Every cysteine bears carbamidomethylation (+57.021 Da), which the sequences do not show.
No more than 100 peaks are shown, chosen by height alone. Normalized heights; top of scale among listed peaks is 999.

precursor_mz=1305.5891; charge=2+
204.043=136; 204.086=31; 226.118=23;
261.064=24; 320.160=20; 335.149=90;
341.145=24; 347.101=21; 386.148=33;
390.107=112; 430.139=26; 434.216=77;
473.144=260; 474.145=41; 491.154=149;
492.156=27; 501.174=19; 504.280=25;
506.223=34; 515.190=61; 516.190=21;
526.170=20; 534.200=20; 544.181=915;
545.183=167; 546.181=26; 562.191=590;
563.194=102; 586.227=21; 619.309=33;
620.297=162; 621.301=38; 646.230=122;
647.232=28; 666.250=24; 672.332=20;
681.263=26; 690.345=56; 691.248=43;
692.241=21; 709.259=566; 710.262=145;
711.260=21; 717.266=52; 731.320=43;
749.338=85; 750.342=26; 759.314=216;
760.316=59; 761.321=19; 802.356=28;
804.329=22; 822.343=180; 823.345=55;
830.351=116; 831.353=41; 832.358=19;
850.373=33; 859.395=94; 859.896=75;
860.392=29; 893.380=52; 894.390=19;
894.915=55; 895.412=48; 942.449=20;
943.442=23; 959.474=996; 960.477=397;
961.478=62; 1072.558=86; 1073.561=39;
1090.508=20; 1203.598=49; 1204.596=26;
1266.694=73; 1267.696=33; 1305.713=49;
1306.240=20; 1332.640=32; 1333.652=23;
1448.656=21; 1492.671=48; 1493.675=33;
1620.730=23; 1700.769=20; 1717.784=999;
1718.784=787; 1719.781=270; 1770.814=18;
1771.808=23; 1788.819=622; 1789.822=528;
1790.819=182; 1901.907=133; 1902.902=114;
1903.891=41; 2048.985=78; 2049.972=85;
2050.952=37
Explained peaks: 335.15 [y2 +CR], 434.22 [y3 +V], 620.30 [y4 +W], 749.34 [y5 +E], 959.47 [y7 +PI], 1072.56 [y8 +I], 1203.60 [y9 +M], 1332.64 [y10 +E], 1492.67 [y11 +C], 1620.73 [y12 +Q], 1717.78 [y13 +P], 859.40 [y13++], 1788.82 [y14 +A], 894.92 [y14++], 1901.91 [y15 +I], 2048.99 [y16 +F], 204.04 [b1 +(+43.01)-C], 261.06 [b2 +G], 390.11 [b3 +E], 491.15 [b4 +T], 562.19 [b5 +A], 709.26 [b6 +F], 822.34 [b7 +I], 893.38 [b8 +A], 942.45 [y7-NH3], 802.36 [y12-NH3++], 1700.77 [y13-NH3], 1770.81 [y14-H2O], 1771.81 [y14-NH3], 473.14 [b4-H2O], 544.18 [b5-H2O], 691.25 [b6-H2O], 804.33 [b7-H2O], 534.20 [a5], 681.26 [a6], 226.12 [internal-PQ], 320.16 [internal-TAF], 386.15 [internal-PQC], 515.19 [internal-PQCE], 646.23 [internal-PQCEM], 759.31 [internal-PQCEMI], 474.15 [b4-H2O isotope], 492.16 [b4 isotope], 516.19 [internal-PQCE isotope], 545.18 [b5-H2O isotope], 563.19 [b5 isotope], 621.30 [y4 isotope], 647.23 [internal-PQCEM isotope], 710.26 [b6 isotope], 711.26 [b6 2nd isotope], 750.34 [y5 isotope], 760.32 [internal-PQCEMI isotope], 761.32 [internal-PQCEMI 2nd isotope], 823.35 [b7 isotope], 859.90 [y13++ isotope], 860.39 [y13++ 2nd isotope], 894.39 [b8 isotope], 895.41 [y14++ isotope], 960.48 [y7 isotope], 961.48 [y7 2nd isotope], 1073.56 [y8 isotope], 1204.60 [y9 isotope], 1333.65 [y10 isotope], 1493.68 [y11 isotope], 1718.78 [y13 isotope], 1719.78 [y13 2nd isotope], 1789.82 [y14 isotope], 1790.82 [y14 2nd isotope], 1902.90 [y15 isotope], 1903.89 [y15 2nd isotope], 2049.97 [y16 isotope]
Top hit: (+43.01)-CGETAFIAPQCEMIPIEWVCR [0.99]
Elemental formula: C112H172N30O34S4
Explained intensity: 92%
Bond coverage: 18 of 20
Protein: Bifunctional phosphoribosylaminoimidazole carboxylase/phosphoribosylaminoimidazole succinocarboxamide synthetase (PAICS, P22234)
Residues: 81-101
Protein's organism: Homo sapiens
Precursor neutral mass: 2609.164 Da
Order not fixed by the main ion series: P15-I16, C20-R21

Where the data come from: Sample source (organism): Homo sapiens. Conditions of this sample: strain: BT-474; material: cultured breast cancer cells; extract: full proteome, hydrophilic strong anion exchange fractionation; fraction: 16. The proteins underwent trypsin digestion. Fragmentation type: HCD.